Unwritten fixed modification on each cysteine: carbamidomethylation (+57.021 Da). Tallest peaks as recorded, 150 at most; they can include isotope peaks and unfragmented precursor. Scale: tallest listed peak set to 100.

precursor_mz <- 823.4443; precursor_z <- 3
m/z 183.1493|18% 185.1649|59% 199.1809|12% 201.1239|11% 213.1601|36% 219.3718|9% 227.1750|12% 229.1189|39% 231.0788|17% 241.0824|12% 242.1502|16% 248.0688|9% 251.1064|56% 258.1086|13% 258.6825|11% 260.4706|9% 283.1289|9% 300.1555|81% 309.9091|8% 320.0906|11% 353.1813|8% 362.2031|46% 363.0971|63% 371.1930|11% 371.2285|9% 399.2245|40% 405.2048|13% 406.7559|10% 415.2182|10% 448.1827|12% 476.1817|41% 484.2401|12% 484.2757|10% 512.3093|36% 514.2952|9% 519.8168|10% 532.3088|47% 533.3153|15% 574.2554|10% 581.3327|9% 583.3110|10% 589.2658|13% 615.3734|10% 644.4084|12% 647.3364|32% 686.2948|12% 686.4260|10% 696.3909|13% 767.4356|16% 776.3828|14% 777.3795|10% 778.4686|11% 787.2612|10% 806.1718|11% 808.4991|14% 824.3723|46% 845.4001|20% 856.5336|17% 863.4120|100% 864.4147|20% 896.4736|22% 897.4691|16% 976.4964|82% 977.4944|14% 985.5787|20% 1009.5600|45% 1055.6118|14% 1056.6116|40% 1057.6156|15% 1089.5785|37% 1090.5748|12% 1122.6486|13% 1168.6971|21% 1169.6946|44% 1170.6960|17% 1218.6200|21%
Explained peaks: y(3) +NTK (362.20); y(5) +GI (532.31); y(6) +N[+0.9840] (647.34); y(7) +E (776.38); y(8) +S (863.41); y(9) +L (976.50); y(10) +L (1089.58); y(11) +E (1218.62); b(2) +IV (213.16); b(4) +DS (415.22); b(6) +PA (583.31); b(7) +L (696.39); b(8) +A (767.44); b(9) +E (896.47); b(10) +I (1009.56); b(11) +I (1122.65); y(5)-H2O (514.30); y(8)-H2O (845.40); a(2) (185.16); internal-II-CO (199.18); internal-LS (201.12); internal-II (227.18); internal-IQ (242.15); internal-QE (258.11); internal-IQE-H2O (353.18); internal-IQE (371.19); internal-EIIQ (484.28); y(5) M+1 (533.32); y(7) M+1 (777.38); y(8) M+1 (864.41); b(9) M+1 (897.47); y(9) M+1 (977.49); y(10) M+1 (1090.57)
Best hit: IVDSPALAEIIQELLSEN[+0.9840]GINTK
How sure: secure, 99%
Other contenders: none found
Modifications: deamidation on N18; Elemental formula: C108H182N26O39; Precursor error: +2.2 ppm; Bond coverage: 16 of 22; Source protein: Membrane protein (pilM, P74186); Position in protein: 57-79; Taxon: Synechocystis sp.; Precursor neutral mass: 2467.311 Da; Order taken from the database: I1-V2, D3-S4, P5-A6, G19-I20, N21-K23

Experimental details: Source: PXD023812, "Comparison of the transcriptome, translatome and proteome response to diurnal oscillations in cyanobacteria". The biological source of the sample is Synechocystis sp. PCC 6803 substr. GT-I. Recorded for this sample: strain: PCC 6803 substrain GT-I; material: cells; medium: BG-11; setting: turbidostat photobioreactor, artificial day-night light regime, 7% CO2. Protein cleavage by trypsin. Acquired on Q Exactive HF with HCD.